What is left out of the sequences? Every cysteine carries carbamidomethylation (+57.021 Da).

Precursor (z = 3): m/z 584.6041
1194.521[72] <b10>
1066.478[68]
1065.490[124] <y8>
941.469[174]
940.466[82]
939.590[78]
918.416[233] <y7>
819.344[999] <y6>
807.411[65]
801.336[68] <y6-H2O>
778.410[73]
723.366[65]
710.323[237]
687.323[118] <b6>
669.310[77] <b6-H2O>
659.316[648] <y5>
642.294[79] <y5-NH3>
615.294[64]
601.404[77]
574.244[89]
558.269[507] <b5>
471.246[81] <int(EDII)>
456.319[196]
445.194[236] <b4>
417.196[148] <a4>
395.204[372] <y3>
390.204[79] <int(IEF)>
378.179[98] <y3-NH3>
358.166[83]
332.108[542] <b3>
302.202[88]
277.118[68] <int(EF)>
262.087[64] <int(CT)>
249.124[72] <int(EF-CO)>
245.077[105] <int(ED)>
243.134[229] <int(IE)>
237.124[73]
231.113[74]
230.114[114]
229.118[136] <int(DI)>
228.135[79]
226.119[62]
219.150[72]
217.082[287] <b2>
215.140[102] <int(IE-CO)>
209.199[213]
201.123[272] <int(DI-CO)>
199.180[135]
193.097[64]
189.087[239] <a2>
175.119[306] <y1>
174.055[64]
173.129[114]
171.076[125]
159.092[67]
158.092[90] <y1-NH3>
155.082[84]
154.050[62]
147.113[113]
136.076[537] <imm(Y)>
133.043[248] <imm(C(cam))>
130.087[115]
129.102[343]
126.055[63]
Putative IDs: {"SEDIIEFVCTYGYR": 0.99}
Modified residues: only the fixed ones; Elemental formula: C78H114N18O26S; Monoisotopic mass: 1750.7872 Da; Explained intensity: 68%; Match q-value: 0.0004; Protein: Complement factor H (CFH, A0A452TEI1); Order not shown by the fragments: S1-E2, G12-Y13

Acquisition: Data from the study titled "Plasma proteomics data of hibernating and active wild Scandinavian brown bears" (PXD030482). This sample is of Ursus arctos arctos origin. Plasma proteomics of wild subadult Scandinavian brown bears sampled during hibernation (winter) and in the active state (summer). Paired winter and summer samples from the same bears allow identification of proteins linked to hibernation physiology. EDTA plasma denatured with deoxycholate, reduced, alkylated, 50K MWCO filtration, permeate trypsin digested, StageTip desalted; nanoLC (C18, 60 min gradient) Q Exactive HF, data-dependent top-20 HCD, positive mode. Sample details: material: blood plasma (EDTA); extract: 50K MWCO filter permeate. Digest: trypsin. Spectra from Q Exactive HF, fragmentation method HCD.